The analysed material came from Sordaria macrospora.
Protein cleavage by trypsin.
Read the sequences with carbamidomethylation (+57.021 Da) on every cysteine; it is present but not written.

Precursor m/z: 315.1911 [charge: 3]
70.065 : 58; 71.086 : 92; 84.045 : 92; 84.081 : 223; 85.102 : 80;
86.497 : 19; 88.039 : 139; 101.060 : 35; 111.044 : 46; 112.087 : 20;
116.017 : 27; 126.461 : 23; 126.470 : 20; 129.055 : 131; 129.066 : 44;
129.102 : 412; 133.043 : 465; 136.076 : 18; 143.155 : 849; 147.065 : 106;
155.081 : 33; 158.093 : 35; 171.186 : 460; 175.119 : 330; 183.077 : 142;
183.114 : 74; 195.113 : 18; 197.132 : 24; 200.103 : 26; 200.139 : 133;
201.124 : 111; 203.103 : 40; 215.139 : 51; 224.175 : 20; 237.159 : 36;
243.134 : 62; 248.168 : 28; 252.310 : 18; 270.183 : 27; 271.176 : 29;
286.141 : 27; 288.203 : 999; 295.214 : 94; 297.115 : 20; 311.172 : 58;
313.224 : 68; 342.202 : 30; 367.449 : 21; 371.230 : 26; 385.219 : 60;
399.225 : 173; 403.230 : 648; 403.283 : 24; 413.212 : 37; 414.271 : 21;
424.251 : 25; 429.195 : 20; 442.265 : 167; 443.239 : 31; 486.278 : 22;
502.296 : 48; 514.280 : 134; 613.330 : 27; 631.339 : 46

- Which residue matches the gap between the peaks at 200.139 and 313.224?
  gap=113.085; residue=leucine or isoleucine (L/I); residue mass=113.084

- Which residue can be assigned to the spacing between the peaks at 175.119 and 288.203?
  Observed difference: 113.084. Matching residue: leucine or isoleucine (L/I). Residue mass: 113.084.

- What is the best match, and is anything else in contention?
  {"AKLEVDLR": "99%"}

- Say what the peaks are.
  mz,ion
84.045,E-H2O immonium
84.081,K-NH3 immonium
88.039,D immonium
112.087,R-NH3 immonium
158.093,y1-NH3
175.119,y1
183.114,b2-NH3
200.139,b2
288.203,y2
295.214,b3-H2O
313.224,b3
342.202,int. LEV
371.230,int. KLE
385.219,y3-H2O
403.230,y3
414.271,a4
424.251,b4-H2O
442.265,b4
502.296,y4
613.330,y5-H2O
631.339,y5

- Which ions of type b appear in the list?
  b2, b3 and b4.

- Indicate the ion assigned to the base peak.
  The peak at m/z 288.203 is y2: the last 2 residues (LR), charge 1+.